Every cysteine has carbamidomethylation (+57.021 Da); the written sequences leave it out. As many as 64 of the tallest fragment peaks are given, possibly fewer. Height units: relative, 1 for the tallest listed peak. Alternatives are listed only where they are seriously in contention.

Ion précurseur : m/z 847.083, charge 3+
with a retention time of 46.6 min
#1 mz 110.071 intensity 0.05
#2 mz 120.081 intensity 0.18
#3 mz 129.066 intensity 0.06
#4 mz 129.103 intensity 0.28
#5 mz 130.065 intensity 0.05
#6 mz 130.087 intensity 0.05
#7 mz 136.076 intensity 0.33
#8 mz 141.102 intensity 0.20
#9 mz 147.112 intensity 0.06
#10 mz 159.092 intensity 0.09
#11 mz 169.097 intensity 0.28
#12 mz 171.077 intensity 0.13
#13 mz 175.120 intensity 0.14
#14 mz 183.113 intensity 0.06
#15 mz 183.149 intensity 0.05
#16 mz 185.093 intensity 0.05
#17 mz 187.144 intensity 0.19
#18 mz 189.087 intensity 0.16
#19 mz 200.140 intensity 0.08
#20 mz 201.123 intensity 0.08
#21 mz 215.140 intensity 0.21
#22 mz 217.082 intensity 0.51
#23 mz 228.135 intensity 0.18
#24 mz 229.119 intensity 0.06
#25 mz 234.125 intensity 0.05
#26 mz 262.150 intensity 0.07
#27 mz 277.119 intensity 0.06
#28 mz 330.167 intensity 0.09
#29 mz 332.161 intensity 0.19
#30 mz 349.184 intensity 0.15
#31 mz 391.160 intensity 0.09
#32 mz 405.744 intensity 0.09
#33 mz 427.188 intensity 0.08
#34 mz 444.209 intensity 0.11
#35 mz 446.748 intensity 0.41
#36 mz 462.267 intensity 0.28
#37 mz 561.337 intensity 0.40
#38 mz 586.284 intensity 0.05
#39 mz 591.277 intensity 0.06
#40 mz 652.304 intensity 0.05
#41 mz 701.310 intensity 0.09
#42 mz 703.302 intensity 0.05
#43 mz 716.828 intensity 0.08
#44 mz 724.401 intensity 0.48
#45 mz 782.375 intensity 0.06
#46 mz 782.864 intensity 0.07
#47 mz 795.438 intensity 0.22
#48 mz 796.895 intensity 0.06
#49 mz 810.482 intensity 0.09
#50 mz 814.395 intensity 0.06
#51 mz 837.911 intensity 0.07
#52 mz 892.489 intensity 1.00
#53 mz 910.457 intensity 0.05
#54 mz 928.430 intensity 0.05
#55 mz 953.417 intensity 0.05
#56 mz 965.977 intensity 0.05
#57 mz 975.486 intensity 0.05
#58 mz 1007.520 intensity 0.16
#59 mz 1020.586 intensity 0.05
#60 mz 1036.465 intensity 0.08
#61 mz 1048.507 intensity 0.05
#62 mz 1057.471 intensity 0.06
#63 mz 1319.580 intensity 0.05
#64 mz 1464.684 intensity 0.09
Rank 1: TDLNFENLKGGDDLDPAYVLSSR
Assignment confidence: 99%
Molecular formula: C110H171N29O40 | Monoisotopic mass: 2538.2238 Da | Cleavages seen: 16 of 22 | Taxon: Salmo salar | Precursor neutral mass: 2538.227 Da
Fragment matches: 892.489 = y(8); 217.082 = b(2); 724.401 = y(6); 446.748 = y(8)²⁺; 561.337 = y(5); 136.076 = Y immonium; 169.097 = internal PA; 462.267 = y(4); 795.438 = y(7); 141.102 = internal PA-CO; 332.161 = y(3)-NH3; 120.081 = F immonium; 228.135 = internal LN; 1007.520 = y(9); 189.087 = a(2); 349.184 = y(3); 175.120 = y(1); 444.209 = b(4); 330.167 = b(3); 701.310 = b(13)-H2O²⁺; 1464.684 = y(14); 391.160 = internal NFE; 200.140 = internal LN-CO; 201.123 = internal LS; 427.188 = b(4)-NH3; 262.150 = y(2); 229.119 = internal DL; 796.895 = y(15)²⁺; 183.113 = internal LS-H2O; 591.277 = b(5); 277.119 = internal FE; 586.284 = b(11)-H2O²⁺; 910.457 = y(17)²⁺; 703.302 = b(6)-NH3; 965.977 = y(18)-H2O²⁺; 1048.507 = y(19)²⁺

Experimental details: Species: Salmo salar. Proteins were digested with trypsin. Run on Q Exactive, fragmented with HCD.